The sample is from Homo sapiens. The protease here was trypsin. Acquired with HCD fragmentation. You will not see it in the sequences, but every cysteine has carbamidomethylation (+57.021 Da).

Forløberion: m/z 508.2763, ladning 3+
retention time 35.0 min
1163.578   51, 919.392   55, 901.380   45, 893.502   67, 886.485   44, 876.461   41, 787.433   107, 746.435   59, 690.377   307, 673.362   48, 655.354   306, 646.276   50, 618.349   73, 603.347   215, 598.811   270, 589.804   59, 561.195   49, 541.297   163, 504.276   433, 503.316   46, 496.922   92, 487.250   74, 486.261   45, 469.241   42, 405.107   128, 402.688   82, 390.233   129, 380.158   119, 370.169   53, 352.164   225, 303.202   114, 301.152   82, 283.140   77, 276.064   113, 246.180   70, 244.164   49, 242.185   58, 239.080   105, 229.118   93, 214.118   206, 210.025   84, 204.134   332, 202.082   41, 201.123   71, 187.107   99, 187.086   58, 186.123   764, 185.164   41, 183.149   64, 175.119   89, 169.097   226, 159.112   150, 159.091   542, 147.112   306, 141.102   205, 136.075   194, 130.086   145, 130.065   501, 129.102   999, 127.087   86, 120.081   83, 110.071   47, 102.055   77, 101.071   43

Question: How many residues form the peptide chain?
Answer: Number of residues: 13.

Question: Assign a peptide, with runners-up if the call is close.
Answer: NVLDSTFKDEKVK
Reliability: secure

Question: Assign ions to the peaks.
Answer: 102.055 imm(E), 120.081 imm(F), 129.102 y1-H2O, 130.086 y1-NH3, 147.112 y1, 186.123 a2, 214.118 b2, 246.180 y2, 503.316 y4, 541.297 y9(2+), 589.804 y10-H2O(2+), 598.811 y10(2+), 618.349 y5, 655.354 y11(2+), 746.435 y6, 893.502 y7

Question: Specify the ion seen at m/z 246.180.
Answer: The annotation at m/z 246.180 is y2, which stands for the last 2 residues (VK), charge 1+.

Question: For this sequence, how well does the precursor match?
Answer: From the calculated m/z, 508.2752, an error of +2.1 ppm follows.

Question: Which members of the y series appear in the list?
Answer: y1, y2, y4, y5, y6, y7, y9, y10 and y11.